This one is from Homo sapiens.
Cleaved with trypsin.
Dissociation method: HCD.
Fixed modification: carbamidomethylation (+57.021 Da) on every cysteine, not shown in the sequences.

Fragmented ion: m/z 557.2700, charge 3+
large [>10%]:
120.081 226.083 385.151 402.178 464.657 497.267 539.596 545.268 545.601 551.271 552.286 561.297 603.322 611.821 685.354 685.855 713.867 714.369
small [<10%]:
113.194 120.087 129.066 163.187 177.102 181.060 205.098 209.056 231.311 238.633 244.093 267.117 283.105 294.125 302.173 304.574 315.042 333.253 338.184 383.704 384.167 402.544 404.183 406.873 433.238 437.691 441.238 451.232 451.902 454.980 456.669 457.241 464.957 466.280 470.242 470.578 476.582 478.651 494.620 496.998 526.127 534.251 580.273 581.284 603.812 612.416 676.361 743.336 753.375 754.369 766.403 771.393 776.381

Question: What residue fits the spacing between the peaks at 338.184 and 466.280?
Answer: The gap equals 128.096 and corresponds to lysine (K), which has a residue mass of 128.095.

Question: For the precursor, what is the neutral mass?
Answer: Take the m/z, subtract 1.00728, multiply what remains by 3, and you get 1668.788 Da.

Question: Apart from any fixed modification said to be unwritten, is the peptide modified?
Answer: No, none.

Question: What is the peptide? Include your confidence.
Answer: ENGFTQQVYHKYR
Estimated probability: 0.90
Alternatives: -

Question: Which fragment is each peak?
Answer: 120.081 (F immonium) | 177.102 (int. GF-CO) | 205.098 (int. GF) | 226.083 (b(2)-H2O) | 244.093 (b(2)) | 283.105 (b(3)-H2O) | 302.173 (y(4)(2+)) | 338.184 (y(2)) | 383.704 (y(5)(2+)) | 433.238 (y(6)(2+)) | 457.241 (y(10)(3+)) | 466.280 (y(3)) | 497.267 (y(7)(2+)) | 551.271 (precursor-H2O(3+)) | 561.297 (y(8)(2+)) | 611.821 (y(9)(2+)) | 685.354 (y(10)(2+)) | 685.855 (y(10)(2+) isotope) | 713.867 (y(11)(2+)) | 714.369 (y(11)(2+) isotope) | 766.403 (y(5))